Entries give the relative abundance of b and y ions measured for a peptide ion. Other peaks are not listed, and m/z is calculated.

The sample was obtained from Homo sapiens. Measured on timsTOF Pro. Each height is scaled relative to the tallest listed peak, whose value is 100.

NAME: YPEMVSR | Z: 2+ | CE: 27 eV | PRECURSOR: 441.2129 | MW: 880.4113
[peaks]
m/z: 262.151 | rel_int: 57 | annotation: y2
m/z: 361.219 | rel_int: 21 | annotation: y3
m/z: 390.166 | rel_int: 20 | annotation: b3
m/z: 492.260 | rel_int: 19 | annotation: y4
m/z: 621.302 | rel_int: 100 | annotation: y5
m/z: 718.355 | rel_int: 61 | annotation: y6

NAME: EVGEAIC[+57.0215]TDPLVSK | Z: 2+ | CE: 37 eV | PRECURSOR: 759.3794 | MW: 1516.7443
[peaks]
m/z: 229.118 | rel_int: 16 | annotation: b2
m/z: 234.145 | rel_int: 21 | annotation: y2
m/z: 286.140 | rel_int: 23 | annotation: b3
m/z: 333.213 | rel_int: 34 | annotation: y3
m/z: 415.182 | rel_int: 17 | annotation: b4
m/z: 486.219 | rel_int: 23 | annotation: b5
m/z: 543.350 | rel_int: 74 | annotation: y5
m/z: 599.304 | rel_int: 21 | annotation: b6
m/z: 658.377 | rel_int: 15 | annotation: y6
m/z: 759.334 | rel_int: 18 | annotation: b7
m/z: 759.425 | rel_int: 23 | annotation: y7
m/z: 860.382 | rel_int: 15 | annotation: b8
m/z: 919.455 | rel_int: 100 | annotation: y8
m/z: 975.409 | rel_int: 11 | annotation: b9
m/z: 1032.539 | rel_int: 31 | annotation: y9
m/z: 1072.462 | rel_int: 12 | annotation: b10
m/z: 1103.577 | rel_int: 36 | annotation: y10
m/z: 1185.546 | rel_int: 9 | annotation: b11
m/z: 1232.619 | rel_int: 13 | annotation: y11
m/z: 1289.641 | rel_int: 19 | annotation: y12
m/z: 1388.709 | rel_int: 21 | annotation: y13

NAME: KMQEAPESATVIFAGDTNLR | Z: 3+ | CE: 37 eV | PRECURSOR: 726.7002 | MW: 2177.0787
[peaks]
m/z: 388.201 | rel_int: 47 | annotation: b3
m/z: 402.246 | rel_int: 34 | annotation: y3
m/z: 503.294 | rel_int: 52 | annotation: y4
m/z: 537.250 | rel_int: 39 | annotation: b10++
m/z: 588.281 | rel_int: 42 | annotation: b5
m/z: 675.342 | rel_int: 59 | annotation: y6
m/z: 746.379 | rel_int: 100 | annotation: y7
m/z: 747.383 | rel_int: 36 | annotation: y14++
m/z: 814.376 | rel_int: 65 | annotation: b7
m/z: 893.448 | rel_int: 80 | annotation: y8
m/z: 901.408 | rel_int: 28 | annotation: b8
m/z: 972.445 | rel_int: 53 | annotation: b9
m/z: 1006.532 | rel_int: 22 | annotation: y9
m/z: 1073.493 | rel_int: 35 | annotation: b10
m/z: 1172.562 | rel_int: 29 | annotation: b11
m/z: 1285.646 | rel_int: 34 | annotation: b12

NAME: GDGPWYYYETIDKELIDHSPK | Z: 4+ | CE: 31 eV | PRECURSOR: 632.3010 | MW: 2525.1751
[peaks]
m/z: 533.798 | rel_int: 55 | annotation: y9++
m/z: 583.283 | rel_int: 57 | annotation: y5
m/z: 676.273 | rel_int: 54 | annotation: b6
m/z: 698.378 | rel_int: 50 | annotation: y12++
m/z: 762.899 | rel_int: 100 | annotation: y13++
m/z: 809.452 | rel_int: 6 | annotation: y7
m/z: 844.430 | rel_int: 73 | annotation: y14++
m/z: 938.494 | rel_int: 56 | annotation: y8
m/z: 1007.494 | rel_int: 65 | annotation: y16++
m/z: 1181.616 | rel_int: 56 | annotation: y10

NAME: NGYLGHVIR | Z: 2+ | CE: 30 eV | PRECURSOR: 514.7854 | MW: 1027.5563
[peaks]
m/z: 387.271 | rel_int: 56 | annotation: y3
m/z: 505.241 | rel_int: 100 | annotation: b5
m/z: 524.330 | rel_int: 24 | annotation: y4
m/z: 581.352 | rel_int: 54 | annotation: y5
m/z: 694.436 | rel_int: 39 | annotation: y6
m/z: 857.499 | rel_int: 55 | annotation: y7
m/z: 914.521 | rel_int: 15 | annotation: y8